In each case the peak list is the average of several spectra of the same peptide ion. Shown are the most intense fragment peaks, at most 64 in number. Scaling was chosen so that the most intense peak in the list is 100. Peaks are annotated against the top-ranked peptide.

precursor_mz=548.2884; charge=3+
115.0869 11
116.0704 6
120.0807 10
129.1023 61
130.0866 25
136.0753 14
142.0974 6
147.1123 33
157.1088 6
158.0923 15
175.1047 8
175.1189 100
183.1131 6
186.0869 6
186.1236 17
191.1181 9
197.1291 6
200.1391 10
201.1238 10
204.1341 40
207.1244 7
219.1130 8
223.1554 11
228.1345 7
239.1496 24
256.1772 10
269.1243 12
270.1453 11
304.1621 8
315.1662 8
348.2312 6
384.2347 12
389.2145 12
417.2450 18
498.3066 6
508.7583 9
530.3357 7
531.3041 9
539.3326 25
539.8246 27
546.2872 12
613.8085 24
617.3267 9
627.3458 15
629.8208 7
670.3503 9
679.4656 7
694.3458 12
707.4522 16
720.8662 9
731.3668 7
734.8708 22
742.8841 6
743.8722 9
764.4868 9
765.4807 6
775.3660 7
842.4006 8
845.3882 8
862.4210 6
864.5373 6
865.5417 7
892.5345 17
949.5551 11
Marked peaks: 175.1189 (y1+), 304.1621 (y2+), 417.2450 (y3+), 546.2872 (y4+), 617.3267 (y5+), 731.3668 (y6+), 508.7583 (y8++), 629.8208 (y10++), 694.3458 (y11++), 256.1772 (b2+), 498.3066 (b4+), 627.3458 (b5+), 613.8085 (b10++), 670.3503 (b11++), 734.8708 (b12++), 157.1088 (y1-H2O+), 158.0923 (y1-NH3+), 842.4006 (y7-H2O+), 239.1496 (b2-NH3+), 120.0807 (b2-NH3++)
Candidate sequences:
#1 VRQ[Deamidated]LERENAELER (0.85)
#2 VRQLEREN[Deamidated]AELER (0.10)
The doubt is over which residue is modified.
Modifications: deamidation on Q3; Calculated monoisotopic mass: 1641.8434 Da; Matched intensity: 37%; Bond coverage: 10 of 12; Residues whose order the peaks leave open: V1-R2, R6-E7

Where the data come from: Sample from Escherichia coli. The fragments were produced by HCD.